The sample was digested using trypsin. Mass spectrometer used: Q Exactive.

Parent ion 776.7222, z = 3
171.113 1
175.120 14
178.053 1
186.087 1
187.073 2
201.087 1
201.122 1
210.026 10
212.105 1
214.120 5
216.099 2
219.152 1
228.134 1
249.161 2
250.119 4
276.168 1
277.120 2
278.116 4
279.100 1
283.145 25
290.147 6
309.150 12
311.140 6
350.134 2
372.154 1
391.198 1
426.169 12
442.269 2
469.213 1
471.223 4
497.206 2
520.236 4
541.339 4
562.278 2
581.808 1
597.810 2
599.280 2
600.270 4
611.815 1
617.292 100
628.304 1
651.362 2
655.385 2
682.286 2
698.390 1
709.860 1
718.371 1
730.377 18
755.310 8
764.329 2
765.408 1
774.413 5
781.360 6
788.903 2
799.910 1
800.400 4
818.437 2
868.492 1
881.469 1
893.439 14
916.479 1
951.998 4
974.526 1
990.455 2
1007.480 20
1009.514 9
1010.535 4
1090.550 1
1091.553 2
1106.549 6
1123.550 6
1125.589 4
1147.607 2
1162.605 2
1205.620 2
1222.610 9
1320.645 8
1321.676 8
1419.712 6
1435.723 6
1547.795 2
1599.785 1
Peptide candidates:
- FYDAANVKVDVVNYIPTEDR - near certain
PTMs: none; Chemical formula: C105H158N26O34; Calculated mass: 2327.1434 Da; Mass error: +0.6 ppm; Explained intensity: 82%; Bond coverage: 16 of 19; Residues the ladder does not order: F1-Y2, A5-N6, T17-E18
Assignments:
  175.120 y1
  186.087 AN internal
  187.073 DA internal
  214.120 NV internal
  250.119 NY-CO internal
  278.116 NY internal
  279.100 YD internal
  283.145 a2
  290.147 y2
  309.150 y5++
  311.140 b2
  350.134 YDA internal
  372.154 DAAN internal
  391.198 NYI internal
  426.169 b3
  442.269 VKVD internal
  469.213 a4
  497.206 b4
  520.236 y4
  562.278 b10++
  599.280 y5-H2O
  600.270 y5-NH3
  611.815 b11++
  617.292 y5
  682.286 b6
  709.860 b13-NH3++
  718.371 b13++
  730.377 y6
  764.329 b7-NH3
  765.408 y13-H2O++
  774.413 y13++
  781.360 b7
  799.910 b14++
  893.439 y7
  916.479 y16++
  951.998 y17++
  990.455 y8-NH3
  1007.480 y8
  1009.514 y18++
  1106.549 y9
  1123.550 b10
  1205.620 y10
  1222.610 b11
  1320.645 y11
  1321.676 b12
  1419.712 y12
  1435.723 b13
  1547.795 y13